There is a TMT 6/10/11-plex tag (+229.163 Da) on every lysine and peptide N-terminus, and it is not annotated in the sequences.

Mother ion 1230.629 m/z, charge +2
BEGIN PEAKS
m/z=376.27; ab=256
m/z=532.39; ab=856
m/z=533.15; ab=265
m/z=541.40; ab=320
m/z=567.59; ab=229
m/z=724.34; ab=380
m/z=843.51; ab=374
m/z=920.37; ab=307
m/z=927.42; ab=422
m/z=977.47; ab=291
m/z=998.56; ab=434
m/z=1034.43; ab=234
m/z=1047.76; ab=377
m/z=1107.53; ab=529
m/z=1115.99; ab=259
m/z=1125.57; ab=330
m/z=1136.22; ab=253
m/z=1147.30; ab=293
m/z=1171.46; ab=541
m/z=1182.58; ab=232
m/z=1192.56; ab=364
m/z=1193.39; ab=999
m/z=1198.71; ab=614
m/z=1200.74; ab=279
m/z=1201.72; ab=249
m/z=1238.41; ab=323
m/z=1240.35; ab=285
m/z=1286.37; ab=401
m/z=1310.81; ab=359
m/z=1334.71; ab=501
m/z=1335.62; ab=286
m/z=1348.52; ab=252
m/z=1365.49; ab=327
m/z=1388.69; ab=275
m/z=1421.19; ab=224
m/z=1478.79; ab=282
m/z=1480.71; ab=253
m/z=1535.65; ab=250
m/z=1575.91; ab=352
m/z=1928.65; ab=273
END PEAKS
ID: SFMESGGTVLSTNWSDVGK (prob. 99%)
Modifications: only the fixed ones; Elemental formula: C102[13C]8H172N24[15N]2O35S; Theoretical neutral mass: 2459.2408 Da; Backbone bonds with an ion: 8 of 18; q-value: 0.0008; Source protein: Protein SGT1 homolog (SUGT1, Q9Y2Z0); Position in protein: 331-349; Taxon: Homo sapiens; Observed mass: 2459.243 Da; Residues the ladder does not order: S1-E4, S5-G7, T8-V9, S11-T12, W14-D16, V17-G18
Explained peaks: y3 = 532.39, b9-H2O = 1107.53, b4 = 724.34, b9 = 1125.57, b10 = 1238.41, y6 = 920.37, b16 = 1928.65, y1 = 376.27, y12 = 1535.65, y7 = 1034.43

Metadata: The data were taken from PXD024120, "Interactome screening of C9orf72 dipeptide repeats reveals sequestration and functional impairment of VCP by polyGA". Organism(s): Homo sapiens. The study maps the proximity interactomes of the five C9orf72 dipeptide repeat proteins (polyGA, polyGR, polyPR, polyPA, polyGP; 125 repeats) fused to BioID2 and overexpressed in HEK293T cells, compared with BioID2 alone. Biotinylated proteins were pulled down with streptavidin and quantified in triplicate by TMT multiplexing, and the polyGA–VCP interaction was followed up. The sample: strain: HEK293T; material: cells; extract: streptavidin pull-down of biotinylated proteins; mixed conditions: BioID2 alone, BioID2-polyGP, -polyGA, -polyPA, -polyGR, -polyPR, pools. Proteolytic enzyme: trypsin. Fragmentation by CID; spectra measured on Orbitrap Fusion Lumos. Fragments were measured at unit resolution, so match them within 0.5 m/z.